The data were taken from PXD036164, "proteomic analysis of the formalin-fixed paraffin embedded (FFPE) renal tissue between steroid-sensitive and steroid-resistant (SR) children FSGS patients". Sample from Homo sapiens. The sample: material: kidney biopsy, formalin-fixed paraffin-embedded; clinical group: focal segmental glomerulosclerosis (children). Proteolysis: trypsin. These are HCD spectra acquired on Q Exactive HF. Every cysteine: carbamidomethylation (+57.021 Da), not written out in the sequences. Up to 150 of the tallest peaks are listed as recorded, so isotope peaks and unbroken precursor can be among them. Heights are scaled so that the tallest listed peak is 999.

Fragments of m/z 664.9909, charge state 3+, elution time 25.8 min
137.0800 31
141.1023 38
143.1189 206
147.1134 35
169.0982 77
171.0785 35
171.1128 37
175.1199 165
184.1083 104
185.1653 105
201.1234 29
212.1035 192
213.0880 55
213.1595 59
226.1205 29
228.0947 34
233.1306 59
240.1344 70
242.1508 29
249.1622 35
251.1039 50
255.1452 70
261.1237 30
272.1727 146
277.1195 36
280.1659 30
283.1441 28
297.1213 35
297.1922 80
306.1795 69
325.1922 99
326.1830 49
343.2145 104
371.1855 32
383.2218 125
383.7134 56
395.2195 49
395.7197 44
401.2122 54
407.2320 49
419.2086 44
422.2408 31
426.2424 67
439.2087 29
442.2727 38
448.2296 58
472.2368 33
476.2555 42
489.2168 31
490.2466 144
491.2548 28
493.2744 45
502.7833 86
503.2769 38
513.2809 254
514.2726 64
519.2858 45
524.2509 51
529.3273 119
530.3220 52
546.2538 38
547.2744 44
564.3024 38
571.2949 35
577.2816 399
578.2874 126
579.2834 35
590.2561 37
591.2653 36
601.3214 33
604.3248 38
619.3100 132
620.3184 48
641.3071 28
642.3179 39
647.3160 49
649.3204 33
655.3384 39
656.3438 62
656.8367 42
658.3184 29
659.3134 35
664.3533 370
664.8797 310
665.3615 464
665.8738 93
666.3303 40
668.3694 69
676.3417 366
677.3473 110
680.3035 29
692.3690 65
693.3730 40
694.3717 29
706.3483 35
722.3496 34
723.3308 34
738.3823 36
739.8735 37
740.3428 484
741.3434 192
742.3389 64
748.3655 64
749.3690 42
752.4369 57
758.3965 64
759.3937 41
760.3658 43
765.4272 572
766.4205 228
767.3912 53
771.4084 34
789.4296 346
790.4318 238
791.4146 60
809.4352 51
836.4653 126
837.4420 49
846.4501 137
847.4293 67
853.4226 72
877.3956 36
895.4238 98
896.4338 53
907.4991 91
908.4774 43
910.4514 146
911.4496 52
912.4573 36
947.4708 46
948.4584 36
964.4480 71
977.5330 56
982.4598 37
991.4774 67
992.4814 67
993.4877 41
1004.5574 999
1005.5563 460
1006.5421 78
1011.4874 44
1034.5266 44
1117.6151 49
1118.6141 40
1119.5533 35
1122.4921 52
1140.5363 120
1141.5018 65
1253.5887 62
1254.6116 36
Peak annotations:
175.1199: y1
272.1727: y2
419.2086: y3
490.2466: y4
577.2816: y5
740.3428: y6
853.4226: y7
910.4514: y8
1011.4874: y9
306.1795: b2
407.2320: b3
619.3100: b5
895.4238: b7
982.4598: b8
1140.5363: b10
1253.5887: b11
255.1452: y2-NH3
472.2368: y4-H2O
513.2809: y5-CH4SO
676.3417: y6-CH4SO
789.4296: y7-CH4SO
846.4501: y8-CH4SO
1034.5266: y10-CH4SO
748.3655: b6-H2O
439.2087: b7-H2O++
964.4480: b8-H2O
659.3134: parent-NH3+++
491.2548: y4 iso1
578.2874: y5 iso1
620.3184: b5 iso1
677.3473: y6-CH4SO iso1
741.3434: y6 iso1
749.3690: b6-H2O iso1
790.4318: y7-CH4SO iso1
896.4338: b7 iso1
911.4496: y8 iso1
912.4573: y8 iso2
Rank 1: YK(+14.02)TPDFESTGLYSAM(+15.99)PR - 0.85
Mods: methylation on K2 and oxidation on M15
Chemical formula: C89H133N21O29S
Monoisotopic mass: 1991.9299 Da
Mass error: +10.5 ppm
Matched intensity: 34%
Backbone bonds with an ion: 13 of 16
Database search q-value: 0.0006
Source protein: Glycine amidinotransferase, mitochondrial (GATM, P50440)
Protein positions: 153-169
Order not fixed by the main ion series: Y1-K2, P4-D5, F6-E7